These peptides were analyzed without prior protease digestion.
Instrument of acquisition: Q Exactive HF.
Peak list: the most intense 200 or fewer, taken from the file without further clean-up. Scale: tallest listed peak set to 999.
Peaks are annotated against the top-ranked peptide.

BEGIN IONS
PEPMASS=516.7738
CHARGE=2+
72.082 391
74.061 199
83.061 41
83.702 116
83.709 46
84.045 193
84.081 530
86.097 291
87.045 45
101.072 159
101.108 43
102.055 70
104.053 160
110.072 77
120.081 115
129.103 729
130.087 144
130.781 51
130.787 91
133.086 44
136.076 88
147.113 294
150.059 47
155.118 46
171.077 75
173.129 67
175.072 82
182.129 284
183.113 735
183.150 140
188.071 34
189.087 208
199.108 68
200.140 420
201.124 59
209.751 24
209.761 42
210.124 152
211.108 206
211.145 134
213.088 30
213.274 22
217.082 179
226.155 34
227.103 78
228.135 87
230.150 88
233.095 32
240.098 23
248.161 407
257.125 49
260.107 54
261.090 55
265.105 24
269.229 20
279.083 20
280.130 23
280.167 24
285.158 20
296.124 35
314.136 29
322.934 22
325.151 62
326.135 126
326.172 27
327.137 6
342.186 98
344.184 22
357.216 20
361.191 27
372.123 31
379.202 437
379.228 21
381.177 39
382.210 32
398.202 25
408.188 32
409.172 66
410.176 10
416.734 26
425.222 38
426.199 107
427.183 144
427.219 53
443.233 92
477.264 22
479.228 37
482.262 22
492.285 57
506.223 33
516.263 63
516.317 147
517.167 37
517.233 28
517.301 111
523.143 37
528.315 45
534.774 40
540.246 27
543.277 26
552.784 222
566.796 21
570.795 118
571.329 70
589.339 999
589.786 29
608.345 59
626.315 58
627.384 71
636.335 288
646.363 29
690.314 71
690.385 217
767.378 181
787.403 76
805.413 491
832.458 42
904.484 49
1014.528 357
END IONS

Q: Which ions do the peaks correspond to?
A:
* 589.339 = y5
* 129.103 = y1-H2O
* 84.081 = Imm-K-NH3
* 805.413 = y7
* 379.202 = y3
* 200.140 = a2
* 248.161 = y2
* 72.082 = Imm-V
* 147.113 = y1
* 86.097 = Imm-L/I
* 636.335 = b6-H2O
* 690.385 = y6
* 189.087 = internal DT-CO
* 211.108 = b2-NH3
* 74.061 = Imm-T
* 84.045 = Imm-Q-NH3
* 767.378 = b7-H2O
* 217.082 = internal DT
* 104.053 = Imm-M
* 101.072 = a1
* 210.124 = b2-H2O
* 130.087 = y1-NH3
* 427.183 = b4-NH3
* 183.150 = internal PI-CO
* 211.145 = internal PI
* 326.135 = b3-NH3
* 426.199 = b4-H2O
* 342.186 = internal PIM
* 443.233 = internal TPIM
* 230.150 = y2-H2O
* 228.135 = b2
* 787.403 = y7-H2O
* 571.329 = y5-H2O
* 199.108 = internal TP
* 325.151 = b3-H2O
* 492.285 = y4
* 427.219 = internal DTPI
* 904.484 = y8
* 101.108 = Imm-K
* 296.124 = internal DTP-H2O
* 233.095 = internal MT
* 314.136 = internal DTP
* 361.191 = y3-H2O
* 327.137 = b3-NH3 M+1

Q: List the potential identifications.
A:
  QVDTPIMTK (0.99)